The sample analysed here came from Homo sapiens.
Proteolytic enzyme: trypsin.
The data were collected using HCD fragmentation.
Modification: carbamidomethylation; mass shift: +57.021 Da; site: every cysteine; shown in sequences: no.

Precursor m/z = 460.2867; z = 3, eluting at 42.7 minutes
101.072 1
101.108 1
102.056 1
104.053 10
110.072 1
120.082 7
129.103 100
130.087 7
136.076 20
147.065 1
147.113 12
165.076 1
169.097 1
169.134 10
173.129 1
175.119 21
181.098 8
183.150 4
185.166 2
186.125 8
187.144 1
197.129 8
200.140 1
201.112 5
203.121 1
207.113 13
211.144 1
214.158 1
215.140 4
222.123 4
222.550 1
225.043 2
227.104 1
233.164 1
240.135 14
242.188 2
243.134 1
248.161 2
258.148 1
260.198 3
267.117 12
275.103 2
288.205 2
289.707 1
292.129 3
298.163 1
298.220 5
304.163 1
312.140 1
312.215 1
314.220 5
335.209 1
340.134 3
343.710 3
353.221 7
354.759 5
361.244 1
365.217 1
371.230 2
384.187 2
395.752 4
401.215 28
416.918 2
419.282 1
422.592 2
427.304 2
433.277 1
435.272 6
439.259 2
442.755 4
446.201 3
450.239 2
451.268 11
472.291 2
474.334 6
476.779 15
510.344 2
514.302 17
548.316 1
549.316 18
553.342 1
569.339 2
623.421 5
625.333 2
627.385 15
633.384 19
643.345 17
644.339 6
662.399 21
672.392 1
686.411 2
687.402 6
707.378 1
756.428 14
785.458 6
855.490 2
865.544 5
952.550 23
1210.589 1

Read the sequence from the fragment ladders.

Since the precursor at m/z 460.2867 has charge 3+, its neutral mass is 1377.838 Da.

y-ion ladder, read starting at the C-terminus, from H2O plus a proton (19.018):
y1 175.119: +156.101 = R
y2 304.163: +129.044 = E
y3 401.215: +97.052 = P
y4 514.302: +113.087 = L/I
y5 643.345: +129.043 = E
y6 756.428: +113.083 = L/I
y7 855.490: +99.062 = V
y8 952.550: +97.060 = P
From the end of the y ladder to the whole peptide (MH+): 426.30 = an open gap

Here is the b series, read from the N-terminus and starting from a proton (1.007):
b2 242.188: +241.181 = a gap that fits K + L/I (order open)
b4 427.304: +185.116 = a gap that fits G + K (order open)
b6 623.421: +196.117 = a gap that fits P + V (order open)
b8 865.544: +242.123 = a gap that fits E + L/I, or K + N (order open)

From these steps alone: [241.181 Da][185.116 Da]PVLELPER. Any L could be I.

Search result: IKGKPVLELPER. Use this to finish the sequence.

IK weighs 241.179, for the gap of 241.181.
GK weighs 185.116, for the gap of 185.116.
The peptide's calculated mass is 1377.834 Da.

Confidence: 0.99
Fragment assignments:
175.12  y1 +R
304.16  y2 +E
401.22  y3 +P
201.11  y3^2
514.30  y4 +L
643.35  y5 +E
756.43  y6 +L
855.49  y7 +V
952.55  y8 +P
476.78  y8^2
569.34  y10^2 +GK
633.38  y11^2 +K
422.59  y11^3
242.19  b2 +IK
427.30  b4 +GK
214.16  b4^2
623.42  b6 +PV
312.22  b6^2
865.54  b8 +LE
433.28  b8^2
384.19  y3-NH3
625.33  y5-H2O
314.22  internal KGK
439.26  internal PVLE
101.11  immonium K
102.06  immonium E